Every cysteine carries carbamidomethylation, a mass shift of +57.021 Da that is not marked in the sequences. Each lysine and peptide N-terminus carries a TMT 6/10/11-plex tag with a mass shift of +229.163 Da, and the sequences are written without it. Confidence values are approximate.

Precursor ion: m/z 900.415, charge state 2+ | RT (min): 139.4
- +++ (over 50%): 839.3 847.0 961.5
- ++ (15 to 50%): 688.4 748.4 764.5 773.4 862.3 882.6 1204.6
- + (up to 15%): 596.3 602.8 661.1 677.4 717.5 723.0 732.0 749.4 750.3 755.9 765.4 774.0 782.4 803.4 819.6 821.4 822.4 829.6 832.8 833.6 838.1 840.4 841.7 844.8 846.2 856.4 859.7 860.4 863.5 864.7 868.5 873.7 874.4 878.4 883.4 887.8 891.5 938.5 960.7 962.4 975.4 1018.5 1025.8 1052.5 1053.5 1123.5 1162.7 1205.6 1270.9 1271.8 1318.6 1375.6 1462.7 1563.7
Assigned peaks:
y6 596.3
y7 +W 782.4
y8 +G 839.3
y9 +V 938.5
y10 +N 1052.5
y11 +A 1123.5
b4 677.4
b5 +A 748.4
b6 +N 862.3
b7 +V 961.5
b8 +G 1018.5
b9 +W 1204.6
b10 +N 1318.6
b11 +G 1375.6
b12 +S 1462.7
b13 +T 1563.7
y8-H2O 821.4
y8-NH3 822.4
prec-H2O 2+ 891.5
b5 M+1 749.4
y8 M+1 840.4
b6 M+1 863.5
b7 M+1 962.4
y10 M+1 1053.5
b9 M+1 1205.6
First choice: DM(+15.99)NAANVGWNGSTFA (firm, 99%)
Formula: C74[13C]4H115N20[15N]O26S
Monoisotopic mass: 1798.8147 Da
Matched intensity: 49%
Bonds covered: 10 of 14
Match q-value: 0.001
Protein match: Macrophage migration inhibitory factor (Mif, P34884)
Protein positions: 101-115
Protein's organism: Mus musculus

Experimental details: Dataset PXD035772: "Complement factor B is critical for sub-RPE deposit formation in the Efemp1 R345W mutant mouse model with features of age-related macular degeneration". The sample was taken from Mus musculus. Cleavage enzyme: trypsin. Instrument: Orbitrap Fusion Lumos (fragmentation by CID). Fragment tolerance: 0.5 m/z.